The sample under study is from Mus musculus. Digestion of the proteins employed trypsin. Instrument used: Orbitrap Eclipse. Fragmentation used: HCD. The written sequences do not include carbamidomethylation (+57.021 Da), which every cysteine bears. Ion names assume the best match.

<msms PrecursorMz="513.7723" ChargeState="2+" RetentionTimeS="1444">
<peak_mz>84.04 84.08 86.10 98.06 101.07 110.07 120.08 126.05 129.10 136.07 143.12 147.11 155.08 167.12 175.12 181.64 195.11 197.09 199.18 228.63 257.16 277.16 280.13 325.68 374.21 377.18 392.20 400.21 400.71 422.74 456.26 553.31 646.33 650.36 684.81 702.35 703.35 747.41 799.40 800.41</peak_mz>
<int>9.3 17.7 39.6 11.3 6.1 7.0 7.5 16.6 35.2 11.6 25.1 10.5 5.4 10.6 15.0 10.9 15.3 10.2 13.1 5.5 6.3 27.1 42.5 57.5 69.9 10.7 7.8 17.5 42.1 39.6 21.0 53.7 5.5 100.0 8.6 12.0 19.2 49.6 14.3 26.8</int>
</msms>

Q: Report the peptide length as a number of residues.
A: It contains 10 residues.

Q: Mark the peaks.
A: 84.04 -> a1, 101.07 -> immonium Q, 155.08 -> a2, 167.12 -> PP-CO internal, 175.12 -> y1, 195.11 -> PP internal, 277.16 -> y5++, 280.13 -> b3, 325.68 -> y6++, 374.21 -> y7++, 377.18 -> b4, 422.74 -> y8++, 456.26 -> y4, 553.31 -> y5, 650.36 -> y6, 747.41 -> y7

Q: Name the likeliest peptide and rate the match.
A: (pyro)-QAPPPPPPSR, very strong